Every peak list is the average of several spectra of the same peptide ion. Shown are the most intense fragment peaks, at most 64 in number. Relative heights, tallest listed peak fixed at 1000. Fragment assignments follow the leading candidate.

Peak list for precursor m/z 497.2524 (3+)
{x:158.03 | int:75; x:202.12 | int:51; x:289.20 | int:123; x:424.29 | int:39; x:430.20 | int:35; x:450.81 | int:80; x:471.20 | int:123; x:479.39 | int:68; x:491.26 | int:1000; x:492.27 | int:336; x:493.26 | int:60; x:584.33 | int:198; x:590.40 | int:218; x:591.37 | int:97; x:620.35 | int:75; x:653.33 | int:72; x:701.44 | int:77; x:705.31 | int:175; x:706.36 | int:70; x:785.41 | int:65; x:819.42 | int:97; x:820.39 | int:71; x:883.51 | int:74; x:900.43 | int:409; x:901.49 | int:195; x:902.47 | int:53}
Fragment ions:
491.26 → y4
590.40 → y5 +V
705.31 → y6 +D
819.42 → y7 +N
471.20 → b4
584.33 → b5 +L
785.41 → b7 +SN
900.43 → b8 +D
450.81 → b8^2+
158.03 → y1-NH3
289.20 → y2-NH3
653.33 → b6-H2O
492.27 → y4 iso1
591.37 → y5 iso1
706.36 → y6 iso1
901.49 → b8 iso1
Candidate: KVDQLSNDVNAMR
How sure: 99%
Elemental formula: C60H104N20O22S; Protein: Major outer membrane lipoprotein Lpp (lpp, P69776); Protein's organism: Escherichia coli; Stretches of unproven order: K1-Q4, N10-R13

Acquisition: Sampled organism(s): Escherichia coli. Fragmentation type: HCD. Expect fragment mass errors of up to 0.5 m/z.